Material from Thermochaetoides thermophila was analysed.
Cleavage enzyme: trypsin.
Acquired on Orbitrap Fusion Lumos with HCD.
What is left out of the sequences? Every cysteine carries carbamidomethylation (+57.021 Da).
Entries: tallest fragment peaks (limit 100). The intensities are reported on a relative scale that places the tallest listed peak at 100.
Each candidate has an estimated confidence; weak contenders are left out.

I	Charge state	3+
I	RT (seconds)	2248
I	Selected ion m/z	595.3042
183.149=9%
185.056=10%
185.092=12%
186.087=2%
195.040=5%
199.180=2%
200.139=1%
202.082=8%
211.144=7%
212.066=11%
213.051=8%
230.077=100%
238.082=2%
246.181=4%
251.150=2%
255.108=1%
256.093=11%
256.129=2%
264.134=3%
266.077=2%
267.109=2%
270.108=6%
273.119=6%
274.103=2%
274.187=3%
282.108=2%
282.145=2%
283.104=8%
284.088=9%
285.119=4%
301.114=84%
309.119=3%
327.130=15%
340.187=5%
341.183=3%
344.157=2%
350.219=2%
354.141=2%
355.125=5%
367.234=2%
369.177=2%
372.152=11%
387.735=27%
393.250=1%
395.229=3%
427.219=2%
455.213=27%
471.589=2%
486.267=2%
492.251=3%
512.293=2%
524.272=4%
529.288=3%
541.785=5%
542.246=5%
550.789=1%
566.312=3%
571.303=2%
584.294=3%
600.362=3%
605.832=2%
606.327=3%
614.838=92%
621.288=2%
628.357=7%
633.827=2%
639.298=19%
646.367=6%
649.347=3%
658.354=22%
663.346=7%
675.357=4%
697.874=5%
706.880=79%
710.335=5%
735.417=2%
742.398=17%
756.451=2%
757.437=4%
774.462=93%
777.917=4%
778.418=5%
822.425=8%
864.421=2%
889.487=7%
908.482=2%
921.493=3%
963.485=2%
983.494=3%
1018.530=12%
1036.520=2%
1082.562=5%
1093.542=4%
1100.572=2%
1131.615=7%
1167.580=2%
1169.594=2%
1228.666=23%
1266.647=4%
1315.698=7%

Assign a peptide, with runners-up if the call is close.
#1 DNAAPSPLEDPRQFVK 0.99

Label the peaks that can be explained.
m/z 230.077: b2
m/z 774.462: y6
m/z 614.838: y10++
m/z 301.114: b3
m/z 706.880: y12++
m/z 387.735: y6++
m/z 455.213: internal PLED
m/z 1228.666: y10
m/z 658.354: y11++
m/z 639.298: internal PSPLED
m/z 742.398: y13++
m/z 1018.530: y8
m/z 185.092: internal PS
m/z 372.152: b4
m/z 212.066: b2-H2O
m/z 183.149: internal PL-CO
m/z 284.088: b3-NH3
m/z 202.082: a2
m/z 213.051: b2-NH3
m/z 283.104: b3-H2O
m/z 211.144: internal PL
m/z 628.357: internal PRQFV
m/z 1131.615: y9
m/z 889.487: y7
m/z 1315.698: y11
m/z 273.119: a3
m/z 778.418: y14++ isotope
m/z 697.874: y12-H2O++
m/z 355.125: b4-NH3
m/z 340.187: internal PLE
m/z 757.437: y6-NH3
m/z 777.917: y14++
m/z 246.181: y2
m/z 524.272: internal PSPLE
m/z 264.134: internal PSP-H2O
m/z 395.229: internal PSPL
m/z 566.312: y9++
m/z 529.288: internal PRQF
m/z 606.327: y10-NH3++
m/z 649.347: y11-H2O++
m/z 354.141: b4-H2O
m/z 605.832: y10-H2O++
m/z 344.157: a4
m/z 256.129: internal APS
m/z 427.219: internal SPLE
m/z 282.145: internal PSP
m/z 186.087: internal NA
m/z 393.250: y3

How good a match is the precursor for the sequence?
The calculated m/z equals 595.3040; accordingly, the error equals +0.4 ppm.

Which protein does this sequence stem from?
CDP-diacylglycerol--glycerol-3-phosphate 3-phosphatidyltransferase (CTHT_0027700, G0S776, Chaetomium thermophilum), residues 211 to 226.

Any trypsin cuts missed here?
n = 1; after R12.